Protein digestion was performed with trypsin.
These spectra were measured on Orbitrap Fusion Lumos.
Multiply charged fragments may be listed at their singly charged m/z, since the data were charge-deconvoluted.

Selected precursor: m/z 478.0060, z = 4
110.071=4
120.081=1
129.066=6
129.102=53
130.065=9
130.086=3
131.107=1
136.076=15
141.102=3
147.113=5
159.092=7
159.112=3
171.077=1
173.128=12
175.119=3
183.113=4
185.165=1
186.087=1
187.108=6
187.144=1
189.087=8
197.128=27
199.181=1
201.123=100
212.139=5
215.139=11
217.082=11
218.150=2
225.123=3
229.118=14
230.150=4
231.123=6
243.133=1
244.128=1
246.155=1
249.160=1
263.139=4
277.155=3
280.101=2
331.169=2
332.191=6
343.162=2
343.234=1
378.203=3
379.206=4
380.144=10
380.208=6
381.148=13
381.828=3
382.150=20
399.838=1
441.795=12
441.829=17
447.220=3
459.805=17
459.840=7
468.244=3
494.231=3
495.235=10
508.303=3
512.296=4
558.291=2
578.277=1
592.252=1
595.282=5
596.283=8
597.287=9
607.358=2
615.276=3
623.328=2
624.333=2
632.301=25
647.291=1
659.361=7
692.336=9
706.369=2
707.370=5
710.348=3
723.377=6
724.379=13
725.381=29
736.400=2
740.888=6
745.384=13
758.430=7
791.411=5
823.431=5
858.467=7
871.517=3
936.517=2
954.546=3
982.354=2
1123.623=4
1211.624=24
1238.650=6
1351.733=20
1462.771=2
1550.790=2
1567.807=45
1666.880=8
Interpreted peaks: 147.113 y1, 218.150 y2, 332.191 y3, 447.220 y4, 632.301 y6, 745.384 y7, 858.467 y8, 1123.623 y10, 1238.650 y11, 1351.733 y12, 740.888 y13 2+, 1567.807 y14, 1666.880 y15, 243.133 b2, 129.102 y1-H2O, 130.086 y1-NH3, 201.123 y2-NH3, 615.276 y6-NH3, 1550.790 y14-NH3, 225.123 b2-H2O, 659.361 b12-NH3 2+, 723.377 b13-NH3 2+, 215.139 a2, 110.071 imm. H
Top hit: EIVSELN[Deamidated]KHIIGQDNAK (98%)
Mods: deamidation on N7; Chemical formula: C82H137N23O29; Precursor error: -0.2 ppm; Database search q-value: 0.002; Order not shown by the fragments: E1-I2, K8-H9, G12-Q13